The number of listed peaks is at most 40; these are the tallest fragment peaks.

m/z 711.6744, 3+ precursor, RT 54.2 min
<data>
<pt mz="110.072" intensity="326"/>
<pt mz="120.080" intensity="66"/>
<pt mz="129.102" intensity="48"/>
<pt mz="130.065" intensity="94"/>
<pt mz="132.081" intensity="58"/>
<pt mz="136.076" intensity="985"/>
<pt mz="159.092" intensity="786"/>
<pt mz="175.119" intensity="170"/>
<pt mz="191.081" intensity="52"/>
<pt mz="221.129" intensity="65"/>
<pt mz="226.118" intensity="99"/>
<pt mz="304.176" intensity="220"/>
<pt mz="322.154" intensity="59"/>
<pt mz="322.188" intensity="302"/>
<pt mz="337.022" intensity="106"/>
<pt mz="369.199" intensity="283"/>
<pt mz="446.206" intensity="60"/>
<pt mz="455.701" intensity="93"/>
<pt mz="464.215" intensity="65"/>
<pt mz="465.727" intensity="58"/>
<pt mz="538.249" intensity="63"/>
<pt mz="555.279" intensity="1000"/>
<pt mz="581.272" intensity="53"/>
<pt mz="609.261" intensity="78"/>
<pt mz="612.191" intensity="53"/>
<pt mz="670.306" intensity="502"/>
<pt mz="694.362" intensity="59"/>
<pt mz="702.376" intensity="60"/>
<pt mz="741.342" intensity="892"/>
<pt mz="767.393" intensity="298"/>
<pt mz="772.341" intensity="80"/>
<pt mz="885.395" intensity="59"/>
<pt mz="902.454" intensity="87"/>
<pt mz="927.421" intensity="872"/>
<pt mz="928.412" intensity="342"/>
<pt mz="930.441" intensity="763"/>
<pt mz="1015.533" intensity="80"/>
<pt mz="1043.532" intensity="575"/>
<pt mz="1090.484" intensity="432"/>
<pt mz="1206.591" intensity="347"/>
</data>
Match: ALHPQYGYLYWADWGHR (99%)
Modifications: none
Theoretical neutral mass: 2132.0017 Da
Precursor error: -0.1 ppm
Matched intensity: 85%
Cleavages seen: 9 of 16
Source protein: Low-density lipoprotein receptor-related protein 2 (LRP2, P98164)
Position in protein: 3327-3343
Observed mass: 2132.001 Da
Residues whose order the peaks leave open: A1-H3, P4-Y8, G15-H16
Fragment assignments: 110.072 is imm. H, 136.076 is imm. Y, 159.092 is imm. W, 175.119 is y1+, 226.118 is internal-PQ, 304.176 is b3-H2O+, 322.188 is b3+, 369.199 is y3+, 446.206 is internal-PQYG, 455.701 is y7-NH3++, 464.215 is y7++, 465.727 is b8++, 538.249 is y4-NH3+, 555.279 is y4+, 670.306 is y5+, 741.342 is y6+, 902.454 is a8+, 927.421 is y7+, 930.441 is b8+, 1015.533 is a9+, 1043.532 is b9+, 1090.484 is y8+, 1206.591 is b10+

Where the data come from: The biological material was derived from Homo sapiens. The method of fragmentation was HCD.